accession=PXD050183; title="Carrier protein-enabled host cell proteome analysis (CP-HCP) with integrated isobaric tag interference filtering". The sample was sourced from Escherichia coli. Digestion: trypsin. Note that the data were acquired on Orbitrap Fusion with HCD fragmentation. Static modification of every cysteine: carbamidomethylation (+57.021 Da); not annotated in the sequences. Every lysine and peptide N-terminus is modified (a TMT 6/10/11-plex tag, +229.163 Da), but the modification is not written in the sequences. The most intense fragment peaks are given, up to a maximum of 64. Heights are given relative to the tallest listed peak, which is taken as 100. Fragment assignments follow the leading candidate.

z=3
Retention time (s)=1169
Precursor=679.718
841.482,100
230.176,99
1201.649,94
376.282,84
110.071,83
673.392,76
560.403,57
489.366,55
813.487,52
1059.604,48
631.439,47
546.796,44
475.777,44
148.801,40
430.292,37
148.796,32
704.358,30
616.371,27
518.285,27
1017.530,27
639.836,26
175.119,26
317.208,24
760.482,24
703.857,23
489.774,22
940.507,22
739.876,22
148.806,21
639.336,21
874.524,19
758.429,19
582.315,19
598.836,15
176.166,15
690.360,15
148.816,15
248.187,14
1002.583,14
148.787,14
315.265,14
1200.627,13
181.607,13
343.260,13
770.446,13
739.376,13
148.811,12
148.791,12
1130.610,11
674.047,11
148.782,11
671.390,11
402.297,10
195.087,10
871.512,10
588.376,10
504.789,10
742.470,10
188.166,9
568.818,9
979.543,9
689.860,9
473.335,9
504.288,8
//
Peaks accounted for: immonium H (110.071), int(HG) (195.087), b1 (317.208), y1 (376.282), a2 (402.297), b2 (430.292), y2 (489.366), b7++ (489.774), b8++ (518.285), b9++ (546.796), y3 (560.403), b10++ (582.315), a3 (588.376), y10++ (598.836), b3 (616.371), y4 (631.439), b11++ (639.336), b11++ M+1 (639.836), b4 (673.392), parent-NH3+++ (674.047), b12++ (703.857), b12++ M+1 (704.358), b13++ (739.376), b13++ M+1 (739.876), y5-H2O (742.470), y5 (760.482), b5 (770.446), a6 (813.487), b6 (841.482), y6 (874.524), y8 (1002.583), y9 (1059.604)
Leading candidate: SLWGPAHGGANEAALK - secure, 99%
PTMs: only the fixed ones
Molecular formula: C86[13C]8H147N23[15N]2O25
Calculated monoisotopic mass: 2036.1209 Da
Share of listed intensity explained: 61%
Source protein: Citrate synthase (gltA, P0ABH7)
Residues: 259-274
Organism: Escherichia coli